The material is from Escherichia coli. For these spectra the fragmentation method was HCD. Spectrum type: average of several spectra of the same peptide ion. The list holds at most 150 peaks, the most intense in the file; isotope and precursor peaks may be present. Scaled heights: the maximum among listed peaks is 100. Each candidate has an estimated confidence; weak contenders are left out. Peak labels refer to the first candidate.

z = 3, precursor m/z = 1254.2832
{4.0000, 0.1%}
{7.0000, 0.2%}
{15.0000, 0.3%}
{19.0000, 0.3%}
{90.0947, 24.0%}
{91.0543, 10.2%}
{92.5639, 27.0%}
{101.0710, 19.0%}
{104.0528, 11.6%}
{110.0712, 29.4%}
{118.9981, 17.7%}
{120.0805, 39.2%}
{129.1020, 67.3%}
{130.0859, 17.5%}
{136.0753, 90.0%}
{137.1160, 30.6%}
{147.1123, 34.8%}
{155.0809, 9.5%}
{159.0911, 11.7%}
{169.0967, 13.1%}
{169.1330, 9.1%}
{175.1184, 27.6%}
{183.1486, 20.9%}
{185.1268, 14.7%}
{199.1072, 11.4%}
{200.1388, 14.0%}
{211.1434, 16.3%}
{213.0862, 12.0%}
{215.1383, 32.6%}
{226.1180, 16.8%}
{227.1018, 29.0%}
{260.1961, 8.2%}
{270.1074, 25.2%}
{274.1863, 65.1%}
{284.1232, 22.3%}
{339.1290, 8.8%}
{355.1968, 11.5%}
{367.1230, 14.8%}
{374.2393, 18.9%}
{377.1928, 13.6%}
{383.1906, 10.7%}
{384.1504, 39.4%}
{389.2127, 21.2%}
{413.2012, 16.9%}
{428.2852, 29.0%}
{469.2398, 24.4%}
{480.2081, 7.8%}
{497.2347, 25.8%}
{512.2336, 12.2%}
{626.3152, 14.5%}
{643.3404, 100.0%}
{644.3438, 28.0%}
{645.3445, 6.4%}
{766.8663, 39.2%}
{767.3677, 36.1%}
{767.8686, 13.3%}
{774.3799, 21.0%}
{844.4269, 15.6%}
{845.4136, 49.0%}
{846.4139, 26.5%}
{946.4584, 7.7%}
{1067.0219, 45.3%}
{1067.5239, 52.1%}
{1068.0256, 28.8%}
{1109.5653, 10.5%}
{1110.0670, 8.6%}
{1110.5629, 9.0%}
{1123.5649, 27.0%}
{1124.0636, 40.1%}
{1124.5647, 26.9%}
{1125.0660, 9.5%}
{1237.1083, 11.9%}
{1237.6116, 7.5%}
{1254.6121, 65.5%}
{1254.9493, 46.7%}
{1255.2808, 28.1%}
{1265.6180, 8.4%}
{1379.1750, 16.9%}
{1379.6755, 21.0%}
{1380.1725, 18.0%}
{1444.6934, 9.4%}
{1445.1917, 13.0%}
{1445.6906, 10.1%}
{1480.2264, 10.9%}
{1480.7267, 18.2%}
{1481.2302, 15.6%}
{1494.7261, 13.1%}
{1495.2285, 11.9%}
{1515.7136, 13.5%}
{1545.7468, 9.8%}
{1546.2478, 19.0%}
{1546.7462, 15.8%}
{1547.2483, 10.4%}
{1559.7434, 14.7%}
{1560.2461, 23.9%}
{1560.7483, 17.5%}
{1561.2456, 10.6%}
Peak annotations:
  147.1123 y1 +K
  260.1961 y2 +I
  374.2393 y3 +N
  643.3404 y6 +PGD
  774.3799 y7 +M
  1515.7136 y14
  377.1928 b3 +GYR
  766.8663 b12²⁺
  1067.0219 b18²⁺
  1123.5649 b19²⁺ +L
  1379.1750 b24²⁺
  1444.6934 b25²⁺ +M
  1559.7434 b27²⁺ +VM
  129.1020 y1-H2O
  130.0859 y1-NH3
  626.3152 y6-NH3
  270.1074 int PGD
  284.1232 int PEG
  383.1906 int PEGV
  384.1504 int PGDN
  497.2347 int PGDNI
  512.2336 int PEGVE
  101.0710 imm. Q
  104.0528 imm. M
  120.0805 imm. F
  136.0753 imm. Y
  644.3438 y6 iso1
  645.3445 y6 iso2
  767.3677 b12²⁺ iso1
  767.8686 b12²⁺ iso2
  1067.5239 b18²⁺ iso1
  1068.0256 b18²⁺ iso2
  1124.0636 b19²⁺ iso1
  1124.5647 b19²⁺ iso2
  1125.0660 b19²⁺ iso3
  1379.6755 b24²⁺ iso1
  1380.1725 b24²⁺ iso2
  1445.1917 b25²⁺ iso1
  1445.6906 b25²⁺ iso2
  1560.2461 b27²⁺ iso1
  1560.7483 b27²⁺ iso2
  1561.2456 b27²⁺ iso3
Hits:
1. GYRPQFYFRTTDVTGTIELPEGVEMVMPGDNIK (confidence 0.90)
Chemical formula: C168H258N42O52S2
Calculated mass: 3759.8277 Da
Bond coverage: 11 of 32
Residues the ladder does not order: G1-R3, P4-D12, V13-E18, P20-E24, P28-D30